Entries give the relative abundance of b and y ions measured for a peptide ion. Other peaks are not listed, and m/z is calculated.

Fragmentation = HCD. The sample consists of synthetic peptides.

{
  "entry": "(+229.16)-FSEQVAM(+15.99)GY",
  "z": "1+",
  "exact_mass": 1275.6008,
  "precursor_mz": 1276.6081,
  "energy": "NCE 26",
  "moz": [377.239,386.138,457.175,464.271,556.244,593.313,684.302,721.372,820.440,891.477,900.377,1038.513,1095.534],
  "intensity": [10.0,2.0,2.0,7.0,1.0,25.0,1.0,60.0,100.0,86.0,3.0,41.0,16.0],
  "label": ["b1","y3","y4","b2","y5","b3","y6","b4","b5","b6","y8","b7","b8"]
}

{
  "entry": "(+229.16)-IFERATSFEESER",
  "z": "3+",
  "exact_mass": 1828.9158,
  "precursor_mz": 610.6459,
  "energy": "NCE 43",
  "moz": [175.119,304.162,343.254,388.237,391.194,423.755,490.323,517.795,520.236,606.286,619.365,649.279,655.851,720.372,744.342,763.888,796.347,883.379,984.427,1055.464],
  "intensity": [100.0,7.0,47.0,15.0,35.0,2.0,34.0,9.0,25.0,6.0,21.0,17.0,17.0,9.0,5.0,3.0,12.0,16.0,9.0,11.0],
  "label": ["y1","y2","b1","b4^2","y3","b5^2","b2","b7^2","y4","y10^2","b3","y5","b9^2","b10^2","y12^2","b11^2","y6","y7","y8","y9"]
}

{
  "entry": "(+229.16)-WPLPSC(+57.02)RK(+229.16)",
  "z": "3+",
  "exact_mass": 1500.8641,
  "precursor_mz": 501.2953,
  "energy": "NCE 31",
  "moz": [266.692,346.707,376.276,416.250,438.750,513.302,543.818,563.805,626.386,810.471,876.492,1086.629],
  "intensity": [2.0,3.0,15.0,33.0,8.0,2.0,100.0,5.0,31.0,3.0,7.0,6.0],
  "label": ["y2^2","y3^2","y1","b1","y5^2","b2","y7^2","b7^2","b3","b5","y5","y7"]
}